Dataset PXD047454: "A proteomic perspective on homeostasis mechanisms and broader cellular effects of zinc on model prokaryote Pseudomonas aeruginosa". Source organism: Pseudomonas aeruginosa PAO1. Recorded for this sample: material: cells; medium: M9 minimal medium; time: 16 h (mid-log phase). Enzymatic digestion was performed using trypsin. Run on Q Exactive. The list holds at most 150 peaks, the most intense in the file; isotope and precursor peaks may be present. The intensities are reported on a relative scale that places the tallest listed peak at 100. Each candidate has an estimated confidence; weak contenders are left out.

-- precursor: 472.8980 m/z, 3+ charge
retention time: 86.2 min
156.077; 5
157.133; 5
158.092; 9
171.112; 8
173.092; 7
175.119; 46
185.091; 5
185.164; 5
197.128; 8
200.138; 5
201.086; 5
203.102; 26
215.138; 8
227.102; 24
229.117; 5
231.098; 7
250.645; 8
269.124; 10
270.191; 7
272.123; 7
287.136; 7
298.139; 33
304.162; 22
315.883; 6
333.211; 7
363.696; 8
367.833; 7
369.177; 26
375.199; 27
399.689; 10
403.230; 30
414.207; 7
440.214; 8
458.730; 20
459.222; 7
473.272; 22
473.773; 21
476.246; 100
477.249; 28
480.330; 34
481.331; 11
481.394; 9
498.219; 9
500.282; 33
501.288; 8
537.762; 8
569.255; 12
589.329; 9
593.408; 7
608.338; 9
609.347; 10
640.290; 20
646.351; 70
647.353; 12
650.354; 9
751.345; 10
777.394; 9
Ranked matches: {"APEAAEAMGITAER": "99%"}
Modified residues: none
Chemical formula: C58H97N17O22S
Error: +0.5 ppm
Matched intensity: 58%
Bond coverage: 11 of 13
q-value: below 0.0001
Protein match: Acetyl-coenzyme A carboxylase carboxyl transferase subunit alpha (accA, Q9HXZ2)
Species: Pseudomonas aeruginosa
Neutral mass: 1415.672 Da
Order not shown by the fragments: A1-E3
Fragment ions: 175.119 is y1+; 304.162 is y2+; 375.199 is y3+; 476.246 is y4+; 589.329 is y5+; 646.351 is y6+; 777.394 is y7+; 298.139 is b3+; 369.177 is b4+; 440.214 is b5+; 569.255 is b6+; 640.290 is b7+; 158.092 is y1-NH3+; 287.136 is y2-NH3+; 459.222 is y4-NH3+; 171.112 is internal GI; 173.092 is internal TA; 197.128 is internal IT-H2O; 201.086 is internal EA; 215.138 is internal IT; 227.102 is internal PE; 272.123 is internal EAA; 498.219 is internal PEAAE; 477.249 is y4+ 13C; 647.353 is y6+ 13C